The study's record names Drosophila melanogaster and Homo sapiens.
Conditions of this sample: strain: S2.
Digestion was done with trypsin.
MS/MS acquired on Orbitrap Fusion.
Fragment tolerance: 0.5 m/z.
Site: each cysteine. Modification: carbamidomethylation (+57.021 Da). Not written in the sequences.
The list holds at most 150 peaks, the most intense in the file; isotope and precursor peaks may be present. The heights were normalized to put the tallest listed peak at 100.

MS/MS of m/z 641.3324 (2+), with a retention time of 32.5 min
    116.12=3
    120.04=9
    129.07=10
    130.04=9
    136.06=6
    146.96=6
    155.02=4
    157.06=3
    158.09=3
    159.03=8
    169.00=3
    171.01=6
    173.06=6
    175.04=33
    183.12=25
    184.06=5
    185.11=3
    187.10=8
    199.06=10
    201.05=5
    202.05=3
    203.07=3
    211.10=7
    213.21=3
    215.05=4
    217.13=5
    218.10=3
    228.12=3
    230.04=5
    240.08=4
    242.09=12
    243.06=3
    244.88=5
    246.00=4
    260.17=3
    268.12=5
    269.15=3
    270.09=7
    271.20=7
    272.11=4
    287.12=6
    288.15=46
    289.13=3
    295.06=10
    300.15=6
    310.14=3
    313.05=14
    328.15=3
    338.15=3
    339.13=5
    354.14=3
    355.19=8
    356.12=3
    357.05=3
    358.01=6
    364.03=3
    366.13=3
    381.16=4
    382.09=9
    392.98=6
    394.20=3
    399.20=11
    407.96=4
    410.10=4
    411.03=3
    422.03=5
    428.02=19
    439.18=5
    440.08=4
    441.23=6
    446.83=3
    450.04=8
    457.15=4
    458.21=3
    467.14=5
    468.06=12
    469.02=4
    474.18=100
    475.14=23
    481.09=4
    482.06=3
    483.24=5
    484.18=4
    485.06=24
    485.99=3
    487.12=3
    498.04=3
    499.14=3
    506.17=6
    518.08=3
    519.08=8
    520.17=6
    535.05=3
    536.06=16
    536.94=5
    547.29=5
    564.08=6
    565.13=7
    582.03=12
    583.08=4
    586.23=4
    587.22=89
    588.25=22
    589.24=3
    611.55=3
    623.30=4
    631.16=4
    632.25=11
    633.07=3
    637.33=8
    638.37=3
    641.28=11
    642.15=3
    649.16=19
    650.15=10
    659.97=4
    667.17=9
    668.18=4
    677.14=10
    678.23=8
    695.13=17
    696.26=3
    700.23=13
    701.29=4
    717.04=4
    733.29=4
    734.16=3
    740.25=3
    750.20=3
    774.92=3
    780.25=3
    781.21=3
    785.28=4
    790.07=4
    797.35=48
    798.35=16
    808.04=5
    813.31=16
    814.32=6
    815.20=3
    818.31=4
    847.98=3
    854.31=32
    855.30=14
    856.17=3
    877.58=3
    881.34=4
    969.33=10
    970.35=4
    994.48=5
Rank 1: [-17.0265]-QSNDGPILWIR (0.99)
Modified residues: cyclisation to pyroglutamate on the N-terminus | Explained intensity: 53% | Backbone bonds with an ion: 9 of 10 | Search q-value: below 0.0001 | Protein: Uncharacterized protein, isoform B (Dmel\CG10600, B7YZX6) | Order not fixed by the main ion series: Q1-S2
Assignments: 159.03: imm(W); 175.04: y1; 199.06: b2; 270.09: y2-H2O; 288.15: y2; 295.06: b3-H2O; 313.05: b3; 399.20: y6^2; 410.10: b4-H2O; 428.02: b4; 468.06: b5-NH3; 469.02: b5-NH3+i; 474.18: y3; 475.14: y3+i; 485.06: b5; 485.99: b5+i; 564.08: b6-H2O; 582.03: b6; 583.08: b6+i; 587.22: y4; 588.25: y4+i; 632.25: prec-H2O^2; 667.17: a7; 677.14: b7-H2O; 695.13: b7; 696.26: b7+i; 700.23: y5; 701.29: y5+i; 797.35: y6; 798.35: y6+i; 854.31: y7; 855.30: y7+i; 969.33: y8; 970.35: y8+i